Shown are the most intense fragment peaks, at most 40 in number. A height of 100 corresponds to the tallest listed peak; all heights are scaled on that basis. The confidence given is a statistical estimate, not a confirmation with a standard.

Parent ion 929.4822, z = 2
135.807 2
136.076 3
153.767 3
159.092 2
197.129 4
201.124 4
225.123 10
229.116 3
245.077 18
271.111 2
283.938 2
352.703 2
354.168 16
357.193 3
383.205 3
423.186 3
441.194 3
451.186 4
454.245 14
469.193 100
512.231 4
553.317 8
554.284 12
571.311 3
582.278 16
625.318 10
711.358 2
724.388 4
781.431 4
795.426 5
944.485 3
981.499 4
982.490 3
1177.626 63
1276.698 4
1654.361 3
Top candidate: [Gln->pyro-Glu]-QLEDLVPVWAVLDYSK
Conf.: confident, 99%
PTMs: cyclisation to pyroglutamate on the N-terminus
Calculated mass: 1856.9560 Da
Precursor error: -3.3 ppm
Intensity explained: 88%
Cleavages seen: 10 of 15
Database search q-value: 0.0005
Protein's organism: Sordaria macrospora
Assignments: 136.076 Y immonium; 159.092 W immonium; 197.129 a2; 225.123 b2; 245.077 int. ED; 354.168 b3; 357.193 int. VWA; 383.205 int. PVW; 451.186 b4-H2O; 454.245 int. PVWA; 469.193 b4; 512.231 y4; 553.317 int. PVWAV; 554.284 a5; 582.278 b5; 625.318 y5; 724.388 y6; 795.426 y7; 981.499 y8; 1177.626 y10; 1276.698 y11

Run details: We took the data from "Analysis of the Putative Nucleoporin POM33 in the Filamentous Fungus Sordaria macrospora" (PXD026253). Source species: Sordaria macrospora. The study asks which proteins interact with the putative nucleoporin POM33 in Sordaria macrospora, and whether it anchors the STRIPAK complex. TagRFP-T pulldowns from a POM33-TagRFP-T complemented deletion strain were compared with a free TagRFP-T control strain, with three biological replicates in two independent experiments, followed by label-free quantification. The sample: material: mycelium; medium: biomalt maize medium (BMM), liquid; time: 3 days growth; extract: anti-TagRFP-T pulldown, in-gel tryptic digest. The sample was digested using trypsin. Acquisition was done on Q Exactive HF. Fragment m/z values are singly charged equivalents where a charge could be assigned, and as recorded otherwise.